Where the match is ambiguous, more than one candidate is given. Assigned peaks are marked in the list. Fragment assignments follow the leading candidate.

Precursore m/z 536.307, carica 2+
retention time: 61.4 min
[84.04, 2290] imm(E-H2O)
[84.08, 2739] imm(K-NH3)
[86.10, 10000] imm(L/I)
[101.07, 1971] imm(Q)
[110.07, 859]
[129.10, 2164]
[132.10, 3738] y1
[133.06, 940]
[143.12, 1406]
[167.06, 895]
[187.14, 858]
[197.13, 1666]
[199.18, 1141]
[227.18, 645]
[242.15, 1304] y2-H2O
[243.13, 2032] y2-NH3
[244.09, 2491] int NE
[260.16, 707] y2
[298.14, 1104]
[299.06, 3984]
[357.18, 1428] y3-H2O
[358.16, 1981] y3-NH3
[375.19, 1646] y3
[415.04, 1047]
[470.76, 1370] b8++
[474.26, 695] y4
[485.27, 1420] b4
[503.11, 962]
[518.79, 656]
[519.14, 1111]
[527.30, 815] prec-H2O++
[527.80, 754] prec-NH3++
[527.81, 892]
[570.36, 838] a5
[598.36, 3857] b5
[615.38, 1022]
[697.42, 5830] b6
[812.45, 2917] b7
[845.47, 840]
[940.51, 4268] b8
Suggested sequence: KLNEIVDQI - 0.75; else DKIIGAVDQI - 0.15; else KALVEGVDQL - 0.05
The evidence is split between these peptides.

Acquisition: Organism(s): Homo sapiens. Recorded for this sample: run type: fraction series; strain: SK-N-MC expressing HLA-A*02:01; material: cells; health: Ewing sarcoma; treatment: interferon gamma; dose: 100 IU/mL; time: 24 h; extract: HLA class I peptides (bb7.2 immunoprecipitation); fraction: 1. The peptides under study were measured in the absence of a protease digestion step. Fragmentation: HCD; instrument: Orbitrap Fusion.